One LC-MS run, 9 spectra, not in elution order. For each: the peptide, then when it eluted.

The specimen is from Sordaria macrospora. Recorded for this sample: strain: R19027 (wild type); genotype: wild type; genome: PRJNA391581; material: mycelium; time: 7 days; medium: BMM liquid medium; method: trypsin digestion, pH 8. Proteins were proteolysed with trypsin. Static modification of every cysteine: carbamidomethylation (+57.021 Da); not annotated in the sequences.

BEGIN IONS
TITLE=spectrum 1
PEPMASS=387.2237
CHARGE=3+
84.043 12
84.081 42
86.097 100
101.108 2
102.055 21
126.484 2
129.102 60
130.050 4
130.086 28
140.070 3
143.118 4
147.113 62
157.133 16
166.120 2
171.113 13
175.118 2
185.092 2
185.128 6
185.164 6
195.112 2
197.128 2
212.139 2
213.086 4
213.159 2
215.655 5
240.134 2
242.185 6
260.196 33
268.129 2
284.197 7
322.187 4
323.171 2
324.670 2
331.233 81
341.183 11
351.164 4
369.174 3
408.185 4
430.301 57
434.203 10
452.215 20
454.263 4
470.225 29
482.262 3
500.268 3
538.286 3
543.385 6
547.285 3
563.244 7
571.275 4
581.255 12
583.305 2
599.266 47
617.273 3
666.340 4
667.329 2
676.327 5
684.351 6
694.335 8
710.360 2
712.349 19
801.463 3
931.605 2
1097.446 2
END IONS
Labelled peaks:
ion	m/z
y1	147.113
y2	260.196
y3	331.233
y3++	166.120
y4	430.301
y4++	215.655
y5	543.385
y7	801.463
b5	617.273
y1-H2O	129.102
y1-NH3	130.086
y2-H2O	242.185
b2-H2O	213.086
b3-H2O	341.183
b4-H2O	470.225
b5-H2O	599.266
b6-H2O	712.349
a1	102.055
int VA-CO	143.118
int AL-CO	157.133
int VA	171.113
int AL	185.128
int LV-CO	185.164
int LV	213.159
int LVA	284.197
int KEEL	500.268
imm(E-H2O)	84.043
imm(K-NH3)	84.081
imm(L/I)	86.097
imm(K)	101.108
Sequence: ETKEELVALK, 0.99
RT (min): 22.3

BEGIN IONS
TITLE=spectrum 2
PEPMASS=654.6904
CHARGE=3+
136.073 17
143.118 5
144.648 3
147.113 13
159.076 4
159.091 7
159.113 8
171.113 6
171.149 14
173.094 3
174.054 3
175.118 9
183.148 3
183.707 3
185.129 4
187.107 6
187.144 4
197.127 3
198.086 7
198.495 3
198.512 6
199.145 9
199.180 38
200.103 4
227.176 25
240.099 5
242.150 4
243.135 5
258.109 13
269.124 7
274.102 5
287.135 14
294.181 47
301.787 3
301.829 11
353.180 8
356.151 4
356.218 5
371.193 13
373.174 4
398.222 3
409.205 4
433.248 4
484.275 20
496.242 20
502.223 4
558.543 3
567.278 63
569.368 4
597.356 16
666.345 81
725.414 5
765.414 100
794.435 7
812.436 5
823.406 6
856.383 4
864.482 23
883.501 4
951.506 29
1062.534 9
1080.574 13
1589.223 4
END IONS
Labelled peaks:
ion	m/z
y1	147.113
y2	294.181
y3	409.205
y4	496.242
y5	567.278
y6	666.345
y7	765.414
y8	864.482
y9	951.506
b2	227.176
b3	356.218
b4	484.275
b5	597.356
b7	725.414
y10-NH3	1062.534
b8-H2O	794.435
b11-H2O	1080.574
a2	199.180
a5	569.368
int IG-CO	143.118
int AS	159.076
int SV-CO	159.113
int IG	171.113
int VV-CO	171.149
int SV	187.107
int VV	199.145
int AQ	200.103
int EQ-H2O	240.099
int QI	242.150
int LE	243.135
int EQ	258.109
int SAQ-H2O	269.124
int ASD	274.102
int SAQ	287.135
int LEQ-H2O	353.180
int LEQ	371.193
int VASD	373.174
Sequence: LLEQIGASAQSVVVASDFK, 0.99
RT (min): 71.5

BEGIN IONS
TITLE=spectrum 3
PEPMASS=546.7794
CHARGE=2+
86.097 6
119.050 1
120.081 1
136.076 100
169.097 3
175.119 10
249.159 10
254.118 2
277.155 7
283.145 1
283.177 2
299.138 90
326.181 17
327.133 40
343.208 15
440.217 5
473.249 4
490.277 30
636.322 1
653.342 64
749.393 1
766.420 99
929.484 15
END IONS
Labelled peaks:
ion	m/z
y1	175.119
y3	343.208
y4	490.277
y5	653.342
y6	766.420
y7	929.484
b2	327.133
b3	440.217
y3-NH3	326.181
y4-NH3	473.249
y6-NH3	749.393
a2	299.138
int PA	169.097
int YL-CO	249.159
int YL	277.155
imm(L/I)	86.097
imm(F)	120.081
imm(Y)	136.076
Sequence: YYLYFPAR, 0.99
RT (min): 57.3

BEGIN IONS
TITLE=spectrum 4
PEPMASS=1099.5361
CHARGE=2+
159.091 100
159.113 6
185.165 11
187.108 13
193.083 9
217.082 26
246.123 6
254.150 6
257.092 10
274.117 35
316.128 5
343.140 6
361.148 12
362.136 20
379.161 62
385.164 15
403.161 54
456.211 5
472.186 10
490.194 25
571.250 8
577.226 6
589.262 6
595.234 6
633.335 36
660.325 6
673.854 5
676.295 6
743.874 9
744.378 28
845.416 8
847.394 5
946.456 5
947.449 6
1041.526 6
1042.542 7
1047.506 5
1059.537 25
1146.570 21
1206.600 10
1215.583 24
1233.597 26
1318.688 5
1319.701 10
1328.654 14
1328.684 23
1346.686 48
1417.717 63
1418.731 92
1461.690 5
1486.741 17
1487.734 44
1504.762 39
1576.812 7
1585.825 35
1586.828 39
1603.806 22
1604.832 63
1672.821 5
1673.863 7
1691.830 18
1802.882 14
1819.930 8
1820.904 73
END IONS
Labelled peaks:
ion	m/z
y2	193.083
y3	379.161
y5	595.234
b6	633.335
b8	845.416
b9	946.456
b10	1059.537
b11	1146.570
b12	1233.597
b13	1346.686
b13++	673.854
b14	1417.717
b15	1504.762
b16	1603.806
b18	1819.930
y3-H2O	361.148
y4-H2O	490.194
y5-H2O	577.226
y6-H2O	676.295
y9-H2O	947.449
b10-H2O	1041.526
b12-H2O	1215.583
b13-H2O	1328.684
b15-H2O	1486.741
b15-H2O++	743.874
b16-H2O	1585.825
b17-H2O	1672.821
a2	185.165
a13	1318.688
int SV-CO	159.113
int SV	187.108
int DT	217.082
int WS-CO	246.123
int WS	274.117
int EW	316.128
int SEW	403.161
imm(W)	159.091
b14 M+1	1418.731
b16-H2O M+1	1586.828
Sequence: VLGPEHPDTLSSLASVSEWSS, 0.99
RT (min): 75.1

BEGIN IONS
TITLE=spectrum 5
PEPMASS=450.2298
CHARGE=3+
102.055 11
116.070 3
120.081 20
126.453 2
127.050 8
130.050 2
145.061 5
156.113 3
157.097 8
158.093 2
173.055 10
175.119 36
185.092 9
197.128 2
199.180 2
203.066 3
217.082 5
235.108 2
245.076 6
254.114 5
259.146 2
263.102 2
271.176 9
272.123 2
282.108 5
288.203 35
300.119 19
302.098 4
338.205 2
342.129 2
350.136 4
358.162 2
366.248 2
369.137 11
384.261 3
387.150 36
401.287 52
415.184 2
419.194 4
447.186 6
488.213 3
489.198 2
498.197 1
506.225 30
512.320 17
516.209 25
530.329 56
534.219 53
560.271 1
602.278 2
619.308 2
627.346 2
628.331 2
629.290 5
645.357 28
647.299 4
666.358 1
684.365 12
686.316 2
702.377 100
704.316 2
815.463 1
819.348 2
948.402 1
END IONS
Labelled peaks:
ion	m/z
y1	175.119
y2	288.203
y3	401.287
y4	530.329
y5	645.357
y6	702.377
y7	815.463
b2	185.092
b3	272.123
b4	387.150
b5	534.219
b6	647.299
b7	704.316
b8	819.348
b9	948.402
y1-NH3	158.093
y2-NH3	271.176
y3-NH3	384.261
y4-H2O	512.320
y5-H2O	627.346
y5-NH3	628.331
y6-H2O	684.365
b3-H2O	254.114
b4-H2O	369.137
b5-H2O	516.209
b6-H2O	629.290
b7-H2O	686.316
a2	157.097
a5	506.225
a6	619.308
int GD-CO	145.061
int GD	173.055
int SD	203.066
int DE-CO	217.082
int DF-CO	235.108
int DE	245.076
int DF	263.102
int PSD-H2O	282.108
int PSD	300.119
int GDE	302.098
int SDF	350.136
int DEL	358.162
int LGDE	415.184
int PSDF	447.186
int PSDFL	560.271
imm(E)	102.055
imm(F)	120.081
Sequence: SPSDFLGDELLR, 0.99
RT (min): 69.0

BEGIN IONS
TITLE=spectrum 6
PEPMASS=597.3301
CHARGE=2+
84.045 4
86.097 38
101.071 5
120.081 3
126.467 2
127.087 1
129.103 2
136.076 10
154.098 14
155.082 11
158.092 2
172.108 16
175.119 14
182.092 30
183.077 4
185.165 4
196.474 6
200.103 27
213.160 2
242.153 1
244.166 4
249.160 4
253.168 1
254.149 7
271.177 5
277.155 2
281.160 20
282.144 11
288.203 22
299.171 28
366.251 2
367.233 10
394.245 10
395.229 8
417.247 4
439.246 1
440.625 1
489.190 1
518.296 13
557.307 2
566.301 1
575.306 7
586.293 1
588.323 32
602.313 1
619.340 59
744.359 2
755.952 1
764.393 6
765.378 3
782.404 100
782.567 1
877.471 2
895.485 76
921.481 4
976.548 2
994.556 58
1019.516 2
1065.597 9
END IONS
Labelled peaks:
ion	m/z
y1	175.119
y2	288.203
y3	417.247
y4	518.296
y5	619.340
y6	782.404
y7	895.485
y8	994.556
y9	1065.597
b2	200.103
b3	299.171
y1-NH3	158.092
y5-NH3	602.313
y6-H2O	764.393
y6-NH3	765.378
y7-H2O	877.471
y7-H2O++	439.246
y8-H2O	976.548
b2-H2O	182.092
b2-NH3	183.077
b3-H2O	281.160
b3-NH3	282.144
b4-H2O	394.245
b4-NH3	395.229
b5-H2O	557.307
a1	101.071
a2	172.108
a3	271.177
precursor-H2O++	588.323
int VL-CO	185.165
int VL	213.160
int LY-CO	249.160
int LY	277.155
imm(E-H2O)	84.045
imm(L/I)	86.097
imm(Y)	136.076
Sequence: QAVLYTTELR, 0.99
RT (min): 39.6

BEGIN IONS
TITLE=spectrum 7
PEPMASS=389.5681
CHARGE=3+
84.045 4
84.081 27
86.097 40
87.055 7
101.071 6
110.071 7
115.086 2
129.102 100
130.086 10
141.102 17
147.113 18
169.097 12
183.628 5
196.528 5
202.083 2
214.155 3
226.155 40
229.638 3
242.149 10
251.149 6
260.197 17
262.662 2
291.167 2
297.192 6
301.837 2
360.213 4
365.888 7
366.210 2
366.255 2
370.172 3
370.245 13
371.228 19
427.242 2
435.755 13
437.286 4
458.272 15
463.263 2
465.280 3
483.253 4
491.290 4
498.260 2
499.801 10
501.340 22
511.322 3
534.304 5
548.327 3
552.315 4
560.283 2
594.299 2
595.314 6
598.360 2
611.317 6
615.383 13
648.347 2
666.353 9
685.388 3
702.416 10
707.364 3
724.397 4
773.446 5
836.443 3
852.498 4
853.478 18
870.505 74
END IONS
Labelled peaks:
ion	m/z
y1	147.113
y2	260.197
y4	501.340
y5	615.383
y6	702.416
y7	773.446
y8	870.505
y8++	435.755
y9++	499.801
y10++	548.327
y10+++	365.888
b2	169.097
b3	297.192
b5	465.280
b6	552.315
b7	666.353
y1-H2O	129.102
y1-NH3	130.086
y3-H2O	370.245
y3-NH3	371.228
y5-NH3	598.360
y6-NH3	685.388
y8-H2O	852.498
y8-NH3	853.478
y8-NH3++	427.242
y9-NH3++	491.290
b6-H2O	534.304
b7-H2O	648.347
a2	141.102
a5	437.286
int SN	202.083
int LQ-CO	214.155
int PK	226.155
int LQ	242.149
int PASN	370.172
int PASNL	483.253
int PASNLQ	611.317
imm(Q-NH3)	84.045
imm(K-NH3)	84.081
imm(L/I)	86.097
imm(N)	87.055
imm(Q)	101.071
Sequence: APKPASNLQIK, 0.99
RT (min): 12.0

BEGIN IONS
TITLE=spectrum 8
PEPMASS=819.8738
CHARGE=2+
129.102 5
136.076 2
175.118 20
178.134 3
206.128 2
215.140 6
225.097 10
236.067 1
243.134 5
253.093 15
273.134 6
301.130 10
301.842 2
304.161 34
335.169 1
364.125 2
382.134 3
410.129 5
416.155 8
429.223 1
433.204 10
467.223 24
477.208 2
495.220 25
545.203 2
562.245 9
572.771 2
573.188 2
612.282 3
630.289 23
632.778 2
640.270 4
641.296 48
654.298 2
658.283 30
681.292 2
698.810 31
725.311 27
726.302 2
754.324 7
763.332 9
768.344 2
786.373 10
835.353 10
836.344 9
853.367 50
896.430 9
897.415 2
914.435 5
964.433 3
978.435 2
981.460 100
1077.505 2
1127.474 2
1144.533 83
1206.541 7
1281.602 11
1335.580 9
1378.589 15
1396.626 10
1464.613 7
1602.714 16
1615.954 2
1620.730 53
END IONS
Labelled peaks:
ion	m/z
y1	175.118
y2	304.161
y3	433.204
y4	562.245
y5	725.311
y6	853.367
y7	981.460
y8	1144.533
y8++	572.771
y9	1281.602
y9++	641.296
y10	1396.626
y10++	698.810
y11++	763.332
b2	243.134
b4	495.220
b5	658.283
b6	786.373
b7	914.435
b8	1077.505
b9	1206.541
b10	1335.580
b11	1464.613
y6-H2O	835.353
y6-NH3	836.344
y7-NH3	964.433
y9-NH3++	632.778
y10-H2O	1378.589
y11-H2O++	754.324
b4-H2O	477.208
b5-H2O	640.270
b7-H2O	896.430
b7-NH3	897.415
a2	215.140
a4	467.223
a5	630.289
int DH-CO	225.097
int DH	253.093
int HY-CO	273.134
int HY	301.130
int EDH-H2O	364.125
int EDH	382.134
int DHY	416.155
int HYK	429.223
int EDHY	545.203
imm(Y)	136.076
Sequence: LEDHYKQYEEER, 0.99
RT (min): 10.1

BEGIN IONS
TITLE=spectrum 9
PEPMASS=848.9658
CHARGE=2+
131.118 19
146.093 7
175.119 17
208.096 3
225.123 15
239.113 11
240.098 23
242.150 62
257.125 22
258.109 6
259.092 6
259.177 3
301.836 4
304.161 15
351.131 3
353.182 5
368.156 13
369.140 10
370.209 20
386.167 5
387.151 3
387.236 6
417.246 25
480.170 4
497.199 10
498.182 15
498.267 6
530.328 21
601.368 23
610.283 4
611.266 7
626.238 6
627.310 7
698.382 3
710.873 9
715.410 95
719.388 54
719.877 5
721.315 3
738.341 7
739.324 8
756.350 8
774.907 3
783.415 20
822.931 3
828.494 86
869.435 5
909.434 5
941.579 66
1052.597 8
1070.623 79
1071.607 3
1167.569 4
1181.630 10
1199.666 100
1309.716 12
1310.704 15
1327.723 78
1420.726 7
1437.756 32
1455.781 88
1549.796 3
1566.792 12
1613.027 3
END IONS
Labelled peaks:
ion	m/z
y1	175.119
y2	304.161
y3	417.246
y4	530.328
y5	601.368
y6	715.410
y7	828.494
y8	941.579
y9	1070.623
y10	1199.666
y11	1327.723
y12	1455.781
b2	242.150
b3	370.209
b4	498.267
b5	627.310
b6	756.350
b7	869.435
y6-NH3	698.382
y11-H2O	1309.716
y11-NH3	1310.704
y12-H2O++	719.388
y12-NH3++	719.877
y13-H2O++	783.415
b2-NH3	225.123
b3-NH3	353.182
b5-NH3	610.283
b6-H2O	738.341
b6-NH3	739.324
int QE-H2O	240.098
int QQ	257.125
int QE	258.109
int EE	259.092
int QQE-H2O	368.156
int QEE-H2O	369.140
int QQE	386.167
int QEE	387.151
Sequence: IQQQEELINALLER, 0.99
RT (min): 75.6